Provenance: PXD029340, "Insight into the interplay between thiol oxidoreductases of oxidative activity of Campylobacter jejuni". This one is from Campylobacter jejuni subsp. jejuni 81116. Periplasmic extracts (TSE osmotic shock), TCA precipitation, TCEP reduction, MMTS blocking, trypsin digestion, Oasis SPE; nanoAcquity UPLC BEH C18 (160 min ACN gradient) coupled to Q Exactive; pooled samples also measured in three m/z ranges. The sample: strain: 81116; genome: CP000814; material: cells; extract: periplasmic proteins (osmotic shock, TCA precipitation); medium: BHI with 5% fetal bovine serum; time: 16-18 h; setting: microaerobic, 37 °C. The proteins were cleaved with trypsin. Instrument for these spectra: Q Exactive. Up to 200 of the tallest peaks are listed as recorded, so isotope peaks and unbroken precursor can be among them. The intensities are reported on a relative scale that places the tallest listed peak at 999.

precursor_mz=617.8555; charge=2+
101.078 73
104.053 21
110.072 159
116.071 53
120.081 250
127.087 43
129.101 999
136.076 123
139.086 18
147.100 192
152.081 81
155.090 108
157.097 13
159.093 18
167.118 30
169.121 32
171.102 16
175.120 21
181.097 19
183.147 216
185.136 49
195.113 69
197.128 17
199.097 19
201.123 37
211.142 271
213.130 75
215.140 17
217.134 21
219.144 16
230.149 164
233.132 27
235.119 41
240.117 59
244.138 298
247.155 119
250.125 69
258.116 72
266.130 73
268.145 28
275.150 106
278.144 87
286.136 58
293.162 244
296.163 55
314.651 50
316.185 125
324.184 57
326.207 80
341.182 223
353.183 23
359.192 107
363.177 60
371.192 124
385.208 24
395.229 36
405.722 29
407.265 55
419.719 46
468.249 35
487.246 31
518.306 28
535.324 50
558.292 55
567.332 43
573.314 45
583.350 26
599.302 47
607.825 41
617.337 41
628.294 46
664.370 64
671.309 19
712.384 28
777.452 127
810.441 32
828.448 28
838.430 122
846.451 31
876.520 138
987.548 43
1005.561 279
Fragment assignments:
  407.265 y3 +IFK
  535.324 y4 +Q
  664.370 y5 +E
  777.452 y6 +L
  876.520 y7 +V
  1005.561 y8 +E
  567.332 y9²⁺ +K
  230.149 b2 +TK
  359.192 b3 +E
  828.448 b7
  129.101 y1-H2O
  987.548 y8-H2O
  341.182 b3-H2O
  810.441 b7-H2O
  405.722 b7-H2O²⁺
  353.183 int LEQ-H2O
  371.192 int LEQ
  120.081 F immonium
Top hit: TKEVLEQIFK
Conf.: 99%
Next best: n/a
Modified residues: none
Theoretical neutral mass: 1233.6969 Da
Explained intensity: 40%
Cleavages seen: 7 of 9
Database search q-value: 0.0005
Measured neutral mass: 1233.696 Da